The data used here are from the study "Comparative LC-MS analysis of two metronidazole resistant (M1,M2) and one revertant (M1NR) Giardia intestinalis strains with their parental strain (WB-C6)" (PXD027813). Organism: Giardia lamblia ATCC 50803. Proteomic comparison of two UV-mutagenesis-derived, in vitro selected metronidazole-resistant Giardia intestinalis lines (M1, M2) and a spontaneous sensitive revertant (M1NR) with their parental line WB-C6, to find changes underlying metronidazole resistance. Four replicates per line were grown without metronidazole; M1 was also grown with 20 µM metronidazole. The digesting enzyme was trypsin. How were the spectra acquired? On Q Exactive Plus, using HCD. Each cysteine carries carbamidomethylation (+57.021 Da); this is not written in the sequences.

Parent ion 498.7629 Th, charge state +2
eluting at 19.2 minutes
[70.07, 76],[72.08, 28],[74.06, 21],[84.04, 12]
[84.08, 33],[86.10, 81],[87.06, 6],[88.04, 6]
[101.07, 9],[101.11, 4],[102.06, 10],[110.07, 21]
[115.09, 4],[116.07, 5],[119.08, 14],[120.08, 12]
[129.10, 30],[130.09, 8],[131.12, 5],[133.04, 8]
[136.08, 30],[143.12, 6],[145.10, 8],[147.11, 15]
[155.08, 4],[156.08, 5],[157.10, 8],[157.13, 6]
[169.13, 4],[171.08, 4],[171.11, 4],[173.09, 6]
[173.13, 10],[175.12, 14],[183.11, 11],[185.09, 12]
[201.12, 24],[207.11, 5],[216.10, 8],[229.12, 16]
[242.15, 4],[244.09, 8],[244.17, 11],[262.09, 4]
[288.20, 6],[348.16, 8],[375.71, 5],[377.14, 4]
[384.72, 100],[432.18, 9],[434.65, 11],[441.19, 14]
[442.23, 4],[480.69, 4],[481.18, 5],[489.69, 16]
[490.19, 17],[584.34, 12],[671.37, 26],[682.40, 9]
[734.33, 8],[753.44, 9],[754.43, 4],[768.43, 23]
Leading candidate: NEASAVHLR
Reliability: 0.95
Next best: none
Modifications: none | Precursor mass error: -3.6 ppm | Bond coverage: 4 of 8
Fragment ions:
[70.07, 76] <none>,[72.08, 28] <immonium V>,[74.06, 21] <none>,[84.04, 12] <immonium E-H2O>
[84.08, 33] <none>,[86.10, 81] <immonium L/I>,[87.06, 6] <a1>,[88.04, 6] <none>
[101.07, 9] <none>,[101.11, 4] <none>,[102.06, 10] <immonium E>,[110.07, 21] <immonium H>
[115.09, 4] <none>,[116.07, 5] <none>,[119.08, 14] <none>,[120.08, 12] <none>
[129.10, 30] <none>,[130.09, 8] <none>,[131.12, 5] <none>,[133.04, 8] <none>
[136.08, 30] <none>,[143.12, 6] <none>,[145.10, 8] <none>,[147.11, 15] <none>
[155.08, 4] <none>,[156.08, 5] <none>,[157.10, 8] <none>,[157.13, 6] <none>
[169.13, 4] <none>,[171.08, 4] <none>,[171.11, 4] <none>,[173.09, 6] <none>
[173.13, 10] <none>,[175.12, 14] <y1>,[183.11, 11] <none>,[185.09, 12] <none>
[201.12, 24] <none>,[207.11, 5] <none>,[216.10, 8] <a2>,[229.12, 16] <none>
[242.15, 4] <none>,[244.09, 8] <b2>,[244.17, 11] <none>,[262.09, 4] <none>
[288.20, 6] <y2>,[348.16, 8] <none>,[375.71, 5] <none>,[377.14, 4] <none>
[384.72, 100] <none>,[432.18, 9] <none>,[434.65, 11] <none>,[441.19, 14] <none>
[442.23, 4] <none>,[480.69, 4] <none>,[481.18, 5] <none>,[489.69, 16] <none>
[490.19, 17] <none>,[584.34, 12] <none>,[671.37, 26] <none>,[682.40, 9] <y6>
[734.33, 8] <none>,[753.44, 9] <y7>,[754.43, 4] <none>,[768.43, 23] <none>